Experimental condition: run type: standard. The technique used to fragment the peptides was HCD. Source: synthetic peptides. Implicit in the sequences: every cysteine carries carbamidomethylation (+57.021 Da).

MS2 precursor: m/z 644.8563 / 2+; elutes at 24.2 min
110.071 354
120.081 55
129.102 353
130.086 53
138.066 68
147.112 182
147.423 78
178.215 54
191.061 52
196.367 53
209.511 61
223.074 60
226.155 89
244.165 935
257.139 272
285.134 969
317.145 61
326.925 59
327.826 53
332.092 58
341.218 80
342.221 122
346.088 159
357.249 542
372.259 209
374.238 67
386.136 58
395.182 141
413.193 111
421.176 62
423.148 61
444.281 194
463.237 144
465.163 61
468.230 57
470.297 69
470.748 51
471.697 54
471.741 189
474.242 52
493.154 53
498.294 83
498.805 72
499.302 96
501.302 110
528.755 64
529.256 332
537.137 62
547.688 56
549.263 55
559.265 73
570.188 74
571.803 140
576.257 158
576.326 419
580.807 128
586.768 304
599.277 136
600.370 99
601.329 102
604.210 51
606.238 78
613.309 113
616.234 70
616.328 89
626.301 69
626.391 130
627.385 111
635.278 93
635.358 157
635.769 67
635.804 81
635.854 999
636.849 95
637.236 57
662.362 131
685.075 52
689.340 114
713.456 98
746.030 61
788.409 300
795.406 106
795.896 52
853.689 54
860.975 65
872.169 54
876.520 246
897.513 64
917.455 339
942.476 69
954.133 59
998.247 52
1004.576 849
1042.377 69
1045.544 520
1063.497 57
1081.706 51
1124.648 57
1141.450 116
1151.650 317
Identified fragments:
mz,ion
147.11,y1
244.17,y2
372.26,y3
501.30,y4
600.37,y5
713.46,y6
876.52,y7
1004.58,y8
1151.65,y9
576.33,y9 2+
285.13,b2
413.19,b3
576.26,b4
689.34,b5
788.41,b6
917.46,b7
1045.54,b8
571.80,b9 2+
129.10,y1-H2O
130.09,y1-NH3
226.16,y2-H2O
395.18,b3-H2O
257.14,a2
635.85,precursor-H2O 2+
470.30,int. LVEK
110.07,imm. H
120.08,imm. F
Candidate: HFQYLVEKPK - 99%
Modifications: none
Precursor mass error: +0.4 ppm
Matched intensity: 56%
Bonds covered: 9 of 9
Precursor neutral mass: 1287.698 Da